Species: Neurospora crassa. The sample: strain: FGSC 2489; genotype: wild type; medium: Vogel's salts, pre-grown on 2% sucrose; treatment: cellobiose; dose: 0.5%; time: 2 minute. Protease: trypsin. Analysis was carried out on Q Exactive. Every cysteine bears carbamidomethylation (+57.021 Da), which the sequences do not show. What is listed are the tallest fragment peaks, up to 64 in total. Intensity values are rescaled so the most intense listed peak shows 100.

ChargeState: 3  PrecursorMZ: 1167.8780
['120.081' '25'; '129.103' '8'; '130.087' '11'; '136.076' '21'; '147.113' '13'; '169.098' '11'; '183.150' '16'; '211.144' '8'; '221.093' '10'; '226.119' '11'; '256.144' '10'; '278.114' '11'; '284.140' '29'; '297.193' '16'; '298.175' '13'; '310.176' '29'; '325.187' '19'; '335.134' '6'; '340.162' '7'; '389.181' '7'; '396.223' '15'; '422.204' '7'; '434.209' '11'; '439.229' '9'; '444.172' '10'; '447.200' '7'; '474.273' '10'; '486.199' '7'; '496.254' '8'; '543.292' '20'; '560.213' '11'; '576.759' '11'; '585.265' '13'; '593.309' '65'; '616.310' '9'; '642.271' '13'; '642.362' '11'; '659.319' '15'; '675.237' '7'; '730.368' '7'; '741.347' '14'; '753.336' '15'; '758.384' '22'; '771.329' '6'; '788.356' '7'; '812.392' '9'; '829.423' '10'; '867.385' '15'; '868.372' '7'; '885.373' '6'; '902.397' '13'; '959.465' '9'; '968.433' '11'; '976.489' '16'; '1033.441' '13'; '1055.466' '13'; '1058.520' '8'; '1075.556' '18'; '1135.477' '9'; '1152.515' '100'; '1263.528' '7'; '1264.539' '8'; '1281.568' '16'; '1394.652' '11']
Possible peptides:
  VGYNPAGVAFVPISGFNGDNMLEPSTNCPWYK (confidence 99%)
Formula: C159H229N39O47S2 | Theoretical neutral mass: 3500.6169 Da | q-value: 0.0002 | Species: Neurospora crassa | Order taken from the database: V1-N4, P5-G7, P12-M21
Peak identities: 1152.515 = y9 | 593.309 = y4 | 310.176 = y2 | 284.140 = int. PW | 120.081 = imm. F | 758.384 = b8 | 136.076 = imm. Y | 543.292 = int. PAGVAF | 325.187 = int. PAGV | 1075.556 = b11 | 976.489 = b10 | 183.150 = int. PI-CO | 1281.568 = y10 | 867.385 = y6 | 396.223 = int. PAGVA | 659.319 = b7 | 753.336 = y5 | 741.347 = b8-NH3 | 1055.466 = y8 | 147.113 = y1 | 298.175 = int. PIS | 585.265 = b6-NH3 | 560.213 = int. PSTNC | 576.759 = y9 2+ | 130.087 = y1-NH3 | 278.114 = int. YN | 226.119 = int. PAG | 434.209 = b4 | 169.098 = int. PA | 968.433 = y7 | 1394.652 = y11 | 829.423 = b9 | 256.144 = int. PW-CO | 221.093 = int. GY | 444.172 = int. CPW | 812.392 = b9-NH3 | 616.310 = int. PISGFN | 959.465 = b10-NH3 | 1135.477 = y9-NH3 | 1058.520 = b11-NH3 | 129.103 = a2 | 211.144 = int. PI | 1264.539 = y10-NH3 | 496.254 = y3 | 447.200 = int. PWY | 340.162 = int. NPAG | 335.134 = int. GYN